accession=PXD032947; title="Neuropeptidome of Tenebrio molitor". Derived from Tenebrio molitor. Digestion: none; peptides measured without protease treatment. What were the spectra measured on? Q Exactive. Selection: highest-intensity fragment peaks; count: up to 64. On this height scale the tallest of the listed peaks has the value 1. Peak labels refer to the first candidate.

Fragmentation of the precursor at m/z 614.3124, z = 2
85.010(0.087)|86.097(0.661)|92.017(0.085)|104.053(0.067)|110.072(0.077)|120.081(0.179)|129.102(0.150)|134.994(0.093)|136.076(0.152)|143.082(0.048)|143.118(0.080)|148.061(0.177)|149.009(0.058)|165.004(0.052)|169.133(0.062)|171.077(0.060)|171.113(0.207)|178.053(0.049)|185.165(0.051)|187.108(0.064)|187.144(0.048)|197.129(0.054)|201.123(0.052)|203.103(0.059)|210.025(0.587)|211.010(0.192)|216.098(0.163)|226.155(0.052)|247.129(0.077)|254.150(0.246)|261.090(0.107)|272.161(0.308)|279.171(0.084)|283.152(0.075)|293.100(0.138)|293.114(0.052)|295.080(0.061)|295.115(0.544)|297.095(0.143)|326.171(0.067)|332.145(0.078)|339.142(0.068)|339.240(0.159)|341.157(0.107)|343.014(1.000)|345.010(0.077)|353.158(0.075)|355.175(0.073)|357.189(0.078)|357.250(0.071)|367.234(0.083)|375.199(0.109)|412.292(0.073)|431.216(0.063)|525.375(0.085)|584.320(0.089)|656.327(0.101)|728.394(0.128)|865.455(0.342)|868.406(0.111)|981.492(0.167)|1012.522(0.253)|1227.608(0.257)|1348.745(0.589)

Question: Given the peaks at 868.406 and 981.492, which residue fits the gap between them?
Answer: A difference of 113.086 is observed; it matches leucine or isoleucine (L/I), residue mass 113.084.

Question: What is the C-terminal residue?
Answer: Glutamate (E)

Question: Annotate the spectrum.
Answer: {"148.06": "y1", "247.13": "y2", "728.39": "y6", "865.46": "y7", "1012.52": "y8", "216.10": "b2", "656.33": "b5", "868.41": "b7", "981.49": "b8", "1227.61": "precursor", "326.17": "PDL internal", "86.10": "imm. L/I", "110.07": "imm. H", "120.08": "imm. F"}

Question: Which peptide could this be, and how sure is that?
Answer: NTFHRPDLVE
Estimated probability: 99%
Other contenders: nothing close

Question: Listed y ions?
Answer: y1, y2, y6, y7 and y8.

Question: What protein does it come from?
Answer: NADP-dependent oxidoreductase domain-containing protein (GEV33_014433, A0A8J6L751), residues 83 to 92; number of other genes with the same peptide: 3.

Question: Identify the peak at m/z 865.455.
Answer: m/z 865.455 corresponds to y7, i.e. the last 7 residues (HRPDLVE), charge 1+.

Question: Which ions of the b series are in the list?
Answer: b2, b5, b7 and b8.